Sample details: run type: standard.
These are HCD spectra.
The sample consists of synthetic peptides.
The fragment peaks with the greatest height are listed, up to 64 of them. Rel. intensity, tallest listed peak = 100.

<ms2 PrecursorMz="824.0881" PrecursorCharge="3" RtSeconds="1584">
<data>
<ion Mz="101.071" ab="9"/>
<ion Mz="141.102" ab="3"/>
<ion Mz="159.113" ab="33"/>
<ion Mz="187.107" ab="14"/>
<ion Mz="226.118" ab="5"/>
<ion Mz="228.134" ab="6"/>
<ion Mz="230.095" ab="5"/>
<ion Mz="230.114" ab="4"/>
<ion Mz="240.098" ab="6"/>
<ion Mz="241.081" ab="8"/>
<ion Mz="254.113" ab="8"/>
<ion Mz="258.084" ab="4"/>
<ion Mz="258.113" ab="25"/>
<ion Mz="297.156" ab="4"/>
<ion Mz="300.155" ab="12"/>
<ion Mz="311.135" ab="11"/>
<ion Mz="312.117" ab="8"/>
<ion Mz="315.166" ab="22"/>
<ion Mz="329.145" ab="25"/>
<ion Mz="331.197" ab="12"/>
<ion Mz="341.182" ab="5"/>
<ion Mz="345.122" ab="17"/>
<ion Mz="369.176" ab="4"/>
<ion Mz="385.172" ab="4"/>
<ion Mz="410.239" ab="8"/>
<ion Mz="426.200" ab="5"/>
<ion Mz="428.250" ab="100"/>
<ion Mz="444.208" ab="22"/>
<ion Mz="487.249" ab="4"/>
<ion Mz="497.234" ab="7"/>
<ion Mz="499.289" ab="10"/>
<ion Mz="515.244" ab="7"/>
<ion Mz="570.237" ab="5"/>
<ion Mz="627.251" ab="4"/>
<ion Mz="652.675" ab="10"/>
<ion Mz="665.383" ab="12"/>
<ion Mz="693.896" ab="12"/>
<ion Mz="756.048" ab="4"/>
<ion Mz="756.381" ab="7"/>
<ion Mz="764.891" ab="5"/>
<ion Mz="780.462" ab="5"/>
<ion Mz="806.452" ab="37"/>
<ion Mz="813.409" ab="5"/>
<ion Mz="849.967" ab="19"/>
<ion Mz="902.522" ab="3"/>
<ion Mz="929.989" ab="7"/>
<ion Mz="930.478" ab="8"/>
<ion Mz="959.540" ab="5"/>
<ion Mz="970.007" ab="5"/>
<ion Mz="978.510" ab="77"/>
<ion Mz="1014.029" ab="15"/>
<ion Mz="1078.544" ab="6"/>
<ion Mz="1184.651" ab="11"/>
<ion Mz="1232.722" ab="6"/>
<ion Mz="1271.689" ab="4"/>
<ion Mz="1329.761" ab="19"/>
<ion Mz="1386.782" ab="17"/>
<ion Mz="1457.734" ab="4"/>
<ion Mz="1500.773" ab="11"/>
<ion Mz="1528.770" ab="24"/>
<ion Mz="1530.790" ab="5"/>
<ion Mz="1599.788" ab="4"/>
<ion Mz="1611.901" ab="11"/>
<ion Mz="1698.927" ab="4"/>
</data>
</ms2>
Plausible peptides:
1. SVQEAPC[Carbamidomethyl]SPQGPPAQRPALAPPSK [firm, 99%]
Molecular formula: C106H172N32O34S
Bond coverage: 14 of 23
Measured neutral mass: 2469.242 Da
Residues whose order the peaks leave open: S1-V2, P9-Q10, P13-R16, P17-L19, P22-K24
Peak annotations:
101.071	immonium Q
159.113	a2
187.107	b2
226.118	int PQ
228.134	int VQ
297.156	b3-18
311.135	int QEA-18
315.166	b3
329.145	int QEA
331.197	y3
345.122	int PC[Carbamidomethyl]S
410.239	y4-18
426.200	b4-18
428.250	y4
444.208	b4
487.249	a5
497.234	b5-18
499.289	y5
515.244	b5
570.237	int PC[Carbamidomethyl]SPQ
627.251	int PC[Carbamidomethyl]SPQG
665.383	y13^2
693.896	y14^2
780.462	y8
806.452	y16^2
849.967	y17^2
929.989	y18^2
978.510	y19^2
1014.029	y20^2
1078.544	y21^2
1232.722	y12
1329.761	y13
1386.782	y14
1611.901	y16
1698.927	y17